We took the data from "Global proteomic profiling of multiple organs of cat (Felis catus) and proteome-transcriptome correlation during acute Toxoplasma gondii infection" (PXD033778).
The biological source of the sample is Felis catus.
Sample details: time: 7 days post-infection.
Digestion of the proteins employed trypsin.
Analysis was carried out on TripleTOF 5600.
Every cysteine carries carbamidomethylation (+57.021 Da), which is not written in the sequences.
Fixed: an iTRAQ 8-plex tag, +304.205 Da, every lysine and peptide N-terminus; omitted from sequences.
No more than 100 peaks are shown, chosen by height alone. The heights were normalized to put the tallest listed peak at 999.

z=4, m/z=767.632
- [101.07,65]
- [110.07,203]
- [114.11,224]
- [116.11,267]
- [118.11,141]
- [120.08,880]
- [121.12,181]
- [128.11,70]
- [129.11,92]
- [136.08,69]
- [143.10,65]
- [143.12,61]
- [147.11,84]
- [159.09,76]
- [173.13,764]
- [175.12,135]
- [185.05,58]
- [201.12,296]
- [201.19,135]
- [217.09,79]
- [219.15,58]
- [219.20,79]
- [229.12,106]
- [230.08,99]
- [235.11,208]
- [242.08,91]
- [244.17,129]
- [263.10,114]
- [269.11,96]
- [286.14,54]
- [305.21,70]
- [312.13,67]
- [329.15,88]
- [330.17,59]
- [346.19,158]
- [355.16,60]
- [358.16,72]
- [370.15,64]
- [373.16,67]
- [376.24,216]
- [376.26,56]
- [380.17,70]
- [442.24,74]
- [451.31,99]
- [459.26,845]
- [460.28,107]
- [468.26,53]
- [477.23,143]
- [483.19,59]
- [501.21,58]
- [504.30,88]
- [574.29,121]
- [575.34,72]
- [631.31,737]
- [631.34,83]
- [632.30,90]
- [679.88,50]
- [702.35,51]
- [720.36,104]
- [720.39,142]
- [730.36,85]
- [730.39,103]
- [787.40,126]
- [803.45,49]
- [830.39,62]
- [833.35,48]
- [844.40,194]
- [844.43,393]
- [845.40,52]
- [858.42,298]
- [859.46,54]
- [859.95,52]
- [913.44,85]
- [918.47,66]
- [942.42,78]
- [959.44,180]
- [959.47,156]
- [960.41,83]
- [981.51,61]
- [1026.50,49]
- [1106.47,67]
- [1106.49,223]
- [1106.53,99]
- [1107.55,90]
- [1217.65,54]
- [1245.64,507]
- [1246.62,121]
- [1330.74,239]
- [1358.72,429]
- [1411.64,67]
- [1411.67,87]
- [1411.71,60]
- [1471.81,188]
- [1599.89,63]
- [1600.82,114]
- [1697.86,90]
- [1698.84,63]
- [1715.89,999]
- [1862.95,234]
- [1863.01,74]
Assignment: AQALDRDGNLIEDFVFDGGVGDIGNR - very strong
Modifications: only the fixed ones; Elemental formula: C125[13C]7H207N38[15N]O45; Intensity explained: 49%; Cleavages seen: 20 of 25; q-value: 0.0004; Source protein: L-2-hydroxyglutarate dehydrogenase, mitochondrial (L2HGDH, A0ABI7WK43); Measured neutral mass: 3066.499 Da
Labelled peaks:
* 175.12 = y1
* 346.19 = y3
* 459.26 = y4
* 574.29 = y5
* 631.31 = y6
* 730.39 = y7
* 787.40 = y8
* 844.43 = y9
* 959.44 = y10
* 1106.53 = y11
* 376.24 = b1
* 504.30 = b2
* 575.34 = b3
* 803.45 = b5
* 1245.64 = b9
* 1358.72 = b10
* 679.88 = b10 2+
* 1471.81 = b11
* 1600.82 = b12
* 1715.89 = b13
* 1862.95 = b14
* 981.51 = b15 2+
* 329.15 = y3-NH3
* 442.24 = y4-NH3
* 942.42 = y10-NH3
* 1697.86 = b13-H2O
* 1698.84 = b13-NH3
* 1217.65 = a9
* 1330.74 = a10
* 263.10 = DF internal
* 305.21 = cleaved tag
* 114.11 = reporter ion
* 116.11 = reporter ion
* 118.11 = reporter ion